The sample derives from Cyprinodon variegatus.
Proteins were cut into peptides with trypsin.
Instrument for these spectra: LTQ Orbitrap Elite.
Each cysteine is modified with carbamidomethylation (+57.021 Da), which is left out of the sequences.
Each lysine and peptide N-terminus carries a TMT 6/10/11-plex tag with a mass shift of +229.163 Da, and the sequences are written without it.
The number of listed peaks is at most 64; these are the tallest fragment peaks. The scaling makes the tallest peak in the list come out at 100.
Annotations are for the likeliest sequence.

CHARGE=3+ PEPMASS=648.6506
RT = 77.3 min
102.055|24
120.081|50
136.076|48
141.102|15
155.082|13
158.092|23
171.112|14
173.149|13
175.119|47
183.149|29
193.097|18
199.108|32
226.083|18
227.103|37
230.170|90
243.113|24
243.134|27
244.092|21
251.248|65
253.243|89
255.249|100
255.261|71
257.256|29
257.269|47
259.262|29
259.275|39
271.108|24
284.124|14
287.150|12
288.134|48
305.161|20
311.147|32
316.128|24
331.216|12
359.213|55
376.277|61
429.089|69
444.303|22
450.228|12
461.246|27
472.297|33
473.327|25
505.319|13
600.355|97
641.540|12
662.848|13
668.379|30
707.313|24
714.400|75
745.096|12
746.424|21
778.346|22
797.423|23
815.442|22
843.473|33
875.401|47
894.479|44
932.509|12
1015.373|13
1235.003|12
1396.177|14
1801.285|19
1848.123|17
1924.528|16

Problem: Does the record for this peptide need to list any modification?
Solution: No reportable modification.

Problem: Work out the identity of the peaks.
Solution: 175.119 -> y1; 461.246 -> y4; 707.313 -> y6; 778.346 -> y7; 875.401 -> y8; 359.213 -> b1; 472.297 -> b2; 600.355 -> b3; 714.400 -> b4; 158.092 -> y1-17; 331.216 -> a1; 444.303 -> a2; 102.055 -> E immonium; 230.170 -> tag ion

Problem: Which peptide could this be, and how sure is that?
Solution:
#1 EIQNEPEPAMDQSAR	99%

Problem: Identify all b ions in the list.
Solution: b1, b2, b3 and b4.

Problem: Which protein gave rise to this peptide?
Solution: Zinc finger protein 185-like (A0A3Q2GQT5), residues 805 to 819.

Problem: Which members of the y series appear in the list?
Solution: y1, y4, y6, y7 and y8.

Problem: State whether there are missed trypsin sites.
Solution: None.